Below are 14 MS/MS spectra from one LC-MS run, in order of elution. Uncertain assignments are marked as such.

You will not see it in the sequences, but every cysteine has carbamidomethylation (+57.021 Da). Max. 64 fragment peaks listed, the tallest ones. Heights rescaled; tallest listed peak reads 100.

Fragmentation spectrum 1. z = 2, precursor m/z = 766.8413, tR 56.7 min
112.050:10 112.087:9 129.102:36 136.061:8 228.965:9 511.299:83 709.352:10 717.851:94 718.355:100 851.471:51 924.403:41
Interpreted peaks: none made
Peptide: no peptide assigned

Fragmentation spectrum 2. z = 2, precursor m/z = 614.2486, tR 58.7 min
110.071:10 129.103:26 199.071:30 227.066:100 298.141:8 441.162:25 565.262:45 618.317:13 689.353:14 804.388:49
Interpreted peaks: 129.103 y1-H2O | 227.066 b2-H3PO4 | 441.162 b4-H3PO4 | 565.262 p-H3PO4 2+ | 618.317 y5 | 689.353 y6 | 804.388 y7
Peptide: (ac)-S(ph)DVDADEARK
Certainty: fairly confident, 90%
Other candidates: none
Chemical formula: C45H75N14O24P
Bonds covered: 3 of 9
From protein: Troponin I 4 (tni-4, O44572)
Position in protein: 2-11
Order taken from the database: S1-V3, D6-K10

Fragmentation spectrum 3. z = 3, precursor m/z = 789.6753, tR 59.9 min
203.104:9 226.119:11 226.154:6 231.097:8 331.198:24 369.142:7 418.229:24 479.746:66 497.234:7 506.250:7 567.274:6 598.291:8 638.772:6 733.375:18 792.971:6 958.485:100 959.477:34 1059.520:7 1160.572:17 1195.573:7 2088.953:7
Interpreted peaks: 203.104 internal TT | 226.119 internal PQ | 231.097 internal TE | 331.198 y3 | 418.229 y4 | 479.746 y9 2+ | 733.375 y7 | 958.485 y9 | 1059.520 y10 | 1160.572 y11
Peptide: KRTES(ph)EAS(ph)GTTTPQSEVSPSK
Certainty: doubtful, 25%
Other candidates: KRT(ph)ESEAS(ph)GTTTPQSEVSPSK - doubtful, 15%; KRT(ph)ES(ph)EASGTTTPQSEVSPSK - doubtful, 15%; KRTES(ph)EASGT(ph)TTPQSEVSPSK - doubtful, 5%
The peaks do not settle the modification site.

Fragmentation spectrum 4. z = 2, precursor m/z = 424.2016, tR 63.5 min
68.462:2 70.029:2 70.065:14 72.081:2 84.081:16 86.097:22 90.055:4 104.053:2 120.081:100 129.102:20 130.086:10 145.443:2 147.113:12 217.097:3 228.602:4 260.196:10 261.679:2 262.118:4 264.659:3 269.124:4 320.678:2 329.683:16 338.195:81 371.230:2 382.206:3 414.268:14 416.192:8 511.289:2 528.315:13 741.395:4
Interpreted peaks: none made
Peptide: unknown

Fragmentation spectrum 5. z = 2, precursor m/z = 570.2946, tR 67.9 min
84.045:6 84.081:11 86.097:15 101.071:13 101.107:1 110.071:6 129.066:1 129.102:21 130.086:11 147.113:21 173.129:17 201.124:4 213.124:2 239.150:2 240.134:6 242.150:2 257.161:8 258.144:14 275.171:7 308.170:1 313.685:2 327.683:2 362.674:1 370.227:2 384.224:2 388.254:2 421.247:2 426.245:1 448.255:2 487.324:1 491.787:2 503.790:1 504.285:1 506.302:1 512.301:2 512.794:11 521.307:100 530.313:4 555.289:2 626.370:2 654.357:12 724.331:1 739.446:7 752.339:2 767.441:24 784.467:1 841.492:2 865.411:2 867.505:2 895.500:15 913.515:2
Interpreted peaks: 84.045 imm. E-H2O | 84.081 imm. K-NH3 | 86.097 imm. L/I | 101.071 imm. Q | 101.107 imm. K | 129.102 y1-H2O | 130.086 y1-NH3 | 147.113 y1 | 173.129 a2 | 201.124 b2 | 242.150 internal IQ | 257.161 y2-H2O | 258.144 y2-NH3 | 275.171 y2 | 327.683 b6-H3PO4 2+ | 384.224 b7-H3PO4 2+ | 388.254 y3 | 421.247 y7-H3PO4 2+ | 426.245 b4-H3PO4 | 448.255 b8-H3PO4 2+ | 487.324 y4 | 521.307 p-H3PO4 2+ | 555.289 b5-H3PO4 | 654.357 b6-H3PO4 | 752.339 b6 | 767.441 b7-H3PO4 | 841.492 y7-H3PO4 | 865.411 b7 | 895.500 b8-H3PO4
Peptide: SLS(ph)REVIQK
Certainty: confident, 98%
Other candidates: none
Chemical formula: C45H83N14O18P
Bonds covered: 5 of 8
From protein: Aggrecan core protein (CELE_T23E7.2, H2KZS2)
Position in protein: 881-889
Order taken from the database: S1-L2, S3-E5

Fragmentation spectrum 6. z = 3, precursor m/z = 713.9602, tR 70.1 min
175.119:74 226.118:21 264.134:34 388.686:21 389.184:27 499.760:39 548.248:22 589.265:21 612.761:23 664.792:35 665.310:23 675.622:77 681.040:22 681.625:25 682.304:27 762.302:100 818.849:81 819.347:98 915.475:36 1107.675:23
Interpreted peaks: none made
Peptide: unidentified

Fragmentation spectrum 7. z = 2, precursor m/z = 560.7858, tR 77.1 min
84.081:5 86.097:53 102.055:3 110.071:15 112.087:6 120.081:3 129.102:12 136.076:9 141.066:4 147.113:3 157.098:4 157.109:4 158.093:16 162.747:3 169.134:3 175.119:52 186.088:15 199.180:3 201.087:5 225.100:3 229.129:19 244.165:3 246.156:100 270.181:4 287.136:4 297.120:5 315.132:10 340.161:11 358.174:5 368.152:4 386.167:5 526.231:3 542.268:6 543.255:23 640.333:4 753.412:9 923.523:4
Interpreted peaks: none made
Peptide: not identified

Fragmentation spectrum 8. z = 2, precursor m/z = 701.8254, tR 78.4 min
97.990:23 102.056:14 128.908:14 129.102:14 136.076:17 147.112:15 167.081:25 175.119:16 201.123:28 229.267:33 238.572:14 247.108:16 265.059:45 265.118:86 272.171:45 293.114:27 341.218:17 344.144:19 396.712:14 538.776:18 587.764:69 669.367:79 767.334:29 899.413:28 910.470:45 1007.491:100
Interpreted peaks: none made
Peptide: no confident match

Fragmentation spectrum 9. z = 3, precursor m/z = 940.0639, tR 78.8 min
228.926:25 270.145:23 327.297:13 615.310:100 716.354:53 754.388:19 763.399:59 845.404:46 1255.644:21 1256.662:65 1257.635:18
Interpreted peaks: 270.145 internal TPA | 615.310 y6 | 716.354 y7 | 845.404 y8
Peptide: KDDEES(ph)VQDTASATESTVETPADQGK
Certainty: doubtful, 15%
Other candidates: KDDEESVQDTASATES(ph)TVETPADQGK - doubtful, 15%; KDDEESVQDTAS(ph)ATESTVETPADQGK - doubtful, 10%; KDDEESVQDTASAT(ph)ESTVETPADQGK - doubtful, 10%
The peaks do not settle the modification site.

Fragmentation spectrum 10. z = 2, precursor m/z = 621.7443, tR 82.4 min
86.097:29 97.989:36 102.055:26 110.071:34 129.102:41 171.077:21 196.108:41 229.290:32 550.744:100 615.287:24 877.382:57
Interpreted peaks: 171.077 b2-H3PO4 | 615.287 y4 | 877.382 y6
Peptide: TS(ph)PDFYYNR
Certainty: leaning, 80%
Other candidates: T(ph)SPDFYYNR - doubtful, 10%
The peaks do not settle the modification site.
From protein: Ubiquitin carboxyl-terminal hydrolase 47 (CELE_T05H10.1, Q22240)
Position in protein: 923-931

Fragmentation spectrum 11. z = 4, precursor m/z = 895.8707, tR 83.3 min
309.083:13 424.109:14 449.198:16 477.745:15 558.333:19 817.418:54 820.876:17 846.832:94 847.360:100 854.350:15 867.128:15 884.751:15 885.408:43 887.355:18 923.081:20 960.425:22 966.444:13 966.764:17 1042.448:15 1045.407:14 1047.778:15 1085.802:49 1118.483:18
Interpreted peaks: none made
Peptide: not identified

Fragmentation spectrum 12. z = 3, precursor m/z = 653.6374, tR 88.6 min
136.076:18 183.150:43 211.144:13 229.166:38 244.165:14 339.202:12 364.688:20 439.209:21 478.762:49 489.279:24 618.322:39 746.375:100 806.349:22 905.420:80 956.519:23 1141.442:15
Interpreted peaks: 183.150 internal PL-CO | 211.144 internal PL | 339.202 internal PLQ | 364.688 y6-H2O 2+ | 478.762 y8 2+ | 489.279 y4 | 618.322 y5 | 746.375 y6 | 806.349 b8-H3PO4 | 905.420 b9-H3PO4 | 956.519 y8
Peptide: GVNDHDVS(ph)VPLQEVQSR
Certainty: fairly confident, 90%
Other candidates: none
Chemical formula: C78H128N25O32P
Bonds covered: 4 of 16
From protein: Isoform a of Facilitated glucose transporter protein 1 (fgt-1, O44827-2)
Position in protein: 2-18
Order taken from the database: G1-V9, P10-L11, V14-R17

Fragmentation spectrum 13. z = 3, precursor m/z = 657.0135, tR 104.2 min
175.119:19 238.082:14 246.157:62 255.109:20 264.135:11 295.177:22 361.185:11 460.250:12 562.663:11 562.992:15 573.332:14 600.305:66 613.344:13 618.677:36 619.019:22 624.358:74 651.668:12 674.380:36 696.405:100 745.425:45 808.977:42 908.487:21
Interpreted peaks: none made
Peptide: no reliable match

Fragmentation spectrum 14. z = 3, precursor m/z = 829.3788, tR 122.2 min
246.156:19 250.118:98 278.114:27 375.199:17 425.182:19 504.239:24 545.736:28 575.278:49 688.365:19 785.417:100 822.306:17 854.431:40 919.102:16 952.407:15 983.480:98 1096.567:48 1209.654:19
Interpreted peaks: 246.156 y2 | 250.118 a2 | 278.114 b2 | 375.199 y3 | 425.182 b3 | 504.239 y4 | 575.278 y5 | 688.365 y6 | 785.417 y7 | 822.306 b7-NH3 | 854.431 y8-H3PO4 | 952.407 y8 | 983.480 y9-H3PO4 | 1096.567 y10-H3PO4 | 1209.654 y11-H3PO4
Peptide: NYFNDNAPTAALLES(ph)PIAEEAR
Certainty: confident, 99%
Other candidates: none
Chemical formula: C105H161N28O40P
Bonds covered: 9 of 21
From protein: Reticulon-like protein (ret-1, G5EDI2)
Position in protein: 2817-2838
Order taken from the database: N1-Y2, N4-E14, A21-R22

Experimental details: The sample analysed here came from Caenorhabditis elegans. The sample: material: whole animals, neuronal proteins labelled by TurboID; genotype: pan-neuronal pkc-1(A160E) gain of function; pan-neuronal TurboID; time: young adult; extract: streptavidin-enriched proteins, phosphopeptides. The digesting enzyme was trypsin. Tandem mass spectra were obtained on Q Exactive HF by means of HCD fragmentation.